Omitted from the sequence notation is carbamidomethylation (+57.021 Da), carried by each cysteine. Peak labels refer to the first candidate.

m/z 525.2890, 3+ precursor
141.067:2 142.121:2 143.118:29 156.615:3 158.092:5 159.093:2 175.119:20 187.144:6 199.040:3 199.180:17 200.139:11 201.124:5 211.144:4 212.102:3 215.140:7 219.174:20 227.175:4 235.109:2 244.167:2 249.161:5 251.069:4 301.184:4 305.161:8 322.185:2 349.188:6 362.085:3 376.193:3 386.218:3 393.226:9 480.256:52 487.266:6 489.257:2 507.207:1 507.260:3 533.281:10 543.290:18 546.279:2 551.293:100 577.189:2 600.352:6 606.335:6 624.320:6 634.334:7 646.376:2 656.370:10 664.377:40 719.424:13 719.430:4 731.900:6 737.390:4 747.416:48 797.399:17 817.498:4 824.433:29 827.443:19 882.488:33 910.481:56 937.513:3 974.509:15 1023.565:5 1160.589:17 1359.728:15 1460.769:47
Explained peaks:
m/z 158.09: y1-NH3
m/z 159.09: immonium W
m/z 175.12: y1
m/z 187.14: a2
m/z 200.14: GK[Methyl] internal
m/z 215.14: b2
m/z 244.17: a3
m/z 305.16: y2-NH3
m/z 322.19: y2
m/z 386.22: GK[Methyl]W internal
m/z 393.23: y3
m/z 480.26: y4
m/z 487.27: TGK[Methyl]W internal
m/z 533.28: y5-H2O
m/z 551.29: y5
m/z 600.35: b5
m/z 664.38: y6
m/z 719.42: a6
m/z 747.42: b6
m/z 827.44: y7
m/z 882.49: a7
m/z 910.48: b7
m/z 974.51: y8
m/z 1023.57: b8
m/z 1160.59: y9
m/z 1359.73: y11
m/z 1460.77: y12
Rank 1: ITGK[Methyl]WFYIASAFR (prob. 85%)
Theoretical neutral mass: 1572.8453 Da
Precursor mass error: -0.1 ppm
Precursor neutral mass: 1572.845 Da

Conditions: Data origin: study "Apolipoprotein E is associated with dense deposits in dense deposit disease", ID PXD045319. Origin (species): Homo sapiens. Experimental condition: material: laser-microdissected glomeruli (FFPE kidney biopsy); clinical group: C3 glomerulonephritis. Protein cleavage by trypsin.